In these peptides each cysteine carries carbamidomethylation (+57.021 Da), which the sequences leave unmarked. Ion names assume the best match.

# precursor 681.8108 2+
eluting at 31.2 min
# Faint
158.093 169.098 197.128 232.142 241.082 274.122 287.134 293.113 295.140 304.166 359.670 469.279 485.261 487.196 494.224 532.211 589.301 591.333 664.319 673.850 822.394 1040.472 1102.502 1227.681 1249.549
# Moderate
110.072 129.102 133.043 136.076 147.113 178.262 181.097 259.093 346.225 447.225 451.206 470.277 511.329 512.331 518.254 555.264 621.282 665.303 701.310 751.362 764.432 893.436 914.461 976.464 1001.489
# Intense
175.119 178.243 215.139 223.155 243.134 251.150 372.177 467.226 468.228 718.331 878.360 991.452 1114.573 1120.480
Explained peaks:
  718.33 y6
  878.36 y7
  243.13 b2
  215.14 a2
  175.12 y1
  372.18 b3
  1120.48 y9
  991.45 y8
  133.04 imm C(cam)
  701.31 y6-NH3
  259.09 int(EE)
  621.28 y5
  232.14 y2
  274.12 int(LC)
  532.21 int(EELC)
  359.67 y6++
  485.26 b4
  241.08 int(EE-H2O)
  158.09 y1-NH3
  487.20 int(PTCQ)
  1249.55 y10
Rank 1: LEELCPTCQGR
Probability: 99%
Mass error: +0.2 ppm
Bonds covered: 8 of 10
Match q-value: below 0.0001
Measured neutral mass: 1361.607 Da
Order not shown by the fragments: T7-Q9

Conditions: The sample was obtained from Moorella thermoacetica ATCC 39073. Recorded for this sample: strain: ATCC 39073. Proteins were cut into peptides with trypsin. MS2 spectra: HCD, acquired on Orbitrap Fusion Lumos.